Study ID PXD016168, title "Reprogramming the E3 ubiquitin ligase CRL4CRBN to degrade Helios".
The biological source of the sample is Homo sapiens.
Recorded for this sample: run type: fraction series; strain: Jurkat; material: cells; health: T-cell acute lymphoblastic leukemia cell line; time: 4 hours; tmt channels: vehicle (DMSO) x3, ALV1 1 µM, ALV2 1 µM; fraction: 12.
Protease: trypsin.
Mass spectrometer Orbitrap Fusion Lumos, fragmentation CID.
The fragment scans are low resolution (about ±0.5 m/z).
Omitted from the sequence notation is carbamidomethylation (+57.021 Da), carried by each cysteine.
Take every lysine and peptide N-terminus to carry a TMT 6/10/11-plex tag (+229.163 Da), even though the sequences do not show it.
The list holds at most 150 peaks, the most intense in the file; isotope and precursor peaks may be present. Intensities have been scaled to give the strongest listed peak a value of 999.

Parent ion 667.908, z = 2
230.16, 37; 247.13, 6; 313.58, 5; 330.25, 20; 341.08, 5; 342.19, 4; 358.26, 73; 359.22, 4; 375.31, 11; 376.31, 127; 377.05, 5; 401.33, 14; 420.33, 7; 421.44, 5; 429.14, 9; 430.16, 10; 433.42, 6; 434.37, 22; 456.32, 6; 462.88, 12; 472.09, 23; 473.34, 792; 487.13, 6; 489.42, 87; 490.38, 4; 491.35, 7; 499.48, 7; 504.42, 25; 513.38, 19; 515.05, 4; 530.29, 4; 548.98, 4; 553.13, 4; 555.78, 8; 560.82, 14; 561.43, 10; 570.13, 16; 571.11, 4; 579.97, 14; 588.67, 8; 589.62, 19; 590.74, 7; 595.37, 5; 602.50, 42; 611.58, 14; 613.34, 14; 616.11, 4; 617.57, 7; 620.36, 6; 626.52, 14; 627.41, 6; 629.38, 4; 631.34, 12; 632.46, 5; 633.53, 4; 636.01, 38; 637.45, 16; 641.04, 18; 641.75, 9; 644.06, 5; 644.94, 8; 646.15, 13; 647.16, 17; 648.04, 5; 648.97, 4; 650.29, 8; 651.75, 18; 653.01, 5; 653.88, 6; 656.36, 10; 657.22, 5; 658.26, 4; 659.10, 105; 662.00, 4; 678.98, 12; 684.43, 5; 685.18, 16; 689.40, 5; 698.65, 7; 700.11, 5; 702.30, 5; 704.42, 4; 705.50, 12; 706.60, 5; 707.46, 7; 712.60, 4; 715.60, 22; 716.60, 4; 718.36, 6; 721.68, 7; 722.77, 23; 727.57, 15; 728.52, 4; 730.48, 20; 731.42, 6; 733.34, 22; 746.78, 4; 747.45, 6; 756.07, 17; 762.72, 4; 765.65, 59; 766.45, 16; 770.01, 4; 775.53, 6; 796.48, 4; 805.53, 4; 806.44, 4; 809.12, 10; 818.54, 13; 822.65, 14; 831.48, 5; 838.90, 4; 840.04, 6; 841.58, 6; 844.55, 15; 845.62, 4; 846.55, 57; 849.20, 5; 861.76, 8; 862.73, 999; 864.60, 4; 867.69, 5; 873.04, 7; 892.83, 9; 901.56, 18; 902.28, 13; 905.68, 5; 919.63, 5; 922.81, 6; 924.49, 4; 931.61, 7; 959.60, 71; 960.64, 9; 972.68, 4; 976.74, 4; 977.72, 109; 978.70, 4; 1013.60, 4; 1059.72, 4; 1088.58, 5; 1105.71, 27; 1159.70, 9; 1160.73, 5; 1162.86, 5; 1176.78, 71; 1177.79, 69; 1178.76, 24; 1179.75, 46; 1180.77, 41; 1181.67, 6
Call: QDPYLLK (99%)
Mods: only the fixed ones
Calculated mass: 1333.8011 Da
Explained intensity: 63%
Bonds covered: 6 of 6
Protein's organism: Homo sapiens
Measured neutral mass: 1333.801 Da
What each peak is: a1 = 330.25, b1 = 358.26, b1 13C = 359.22, y1 = 376.31, b2 = 473.34, y2 = 489.42, y2 13C = 490.38, y3 = 602.50, prec-H2O++ = 659.10, b4 = 733.34, y4 = 765.65, y4 13C = 766.45, b5 = 846.55, y5 = 862.73, y6 = 977.72, y6 13C = 978.70